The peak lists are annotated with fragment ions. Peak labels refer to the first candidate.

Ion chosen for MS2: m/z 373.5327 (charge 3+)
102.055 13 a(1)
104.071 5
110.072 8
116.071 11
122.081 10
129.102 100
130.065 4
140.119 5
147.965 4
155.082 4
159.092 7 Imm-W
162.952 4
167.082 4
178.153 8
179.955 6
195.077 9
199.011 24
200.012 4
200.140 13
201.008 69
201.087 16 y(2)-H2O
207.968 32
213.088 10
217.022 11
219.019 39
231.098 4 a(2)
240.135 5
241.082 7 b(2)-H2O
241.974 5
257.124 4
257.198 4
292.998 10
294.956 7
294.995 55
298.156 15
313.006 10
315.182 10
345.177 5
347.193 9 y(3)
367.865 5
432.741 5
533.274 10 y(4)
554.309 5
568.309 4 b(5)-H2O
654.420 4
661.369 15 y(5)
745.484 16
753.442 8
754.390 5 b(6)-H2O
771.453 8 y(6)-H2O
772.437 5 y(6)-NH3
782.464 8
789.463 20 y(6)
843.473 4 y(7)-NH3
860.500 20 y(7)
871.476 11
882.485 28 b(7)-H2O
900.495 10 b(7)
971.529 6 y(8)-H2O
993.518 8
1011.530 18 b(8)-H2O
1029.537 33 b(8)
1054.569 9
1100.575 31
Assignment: EEAKKWKEA (high, 99%)
Elemental formula: C50H79N13O16
Precursor mass error: -0.4 ppm
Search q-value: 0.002
Protein's organism: Homo sapiens
Precursor neutral mass: 1117.576 Da
Order taken from the database: none

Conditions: Sample origin: Homo sapiens. Sample details: strain: HCT116; material: colon cancer cells. Undigested sample; no protease applied. Instrument | Orbitrap Fusion Lumos.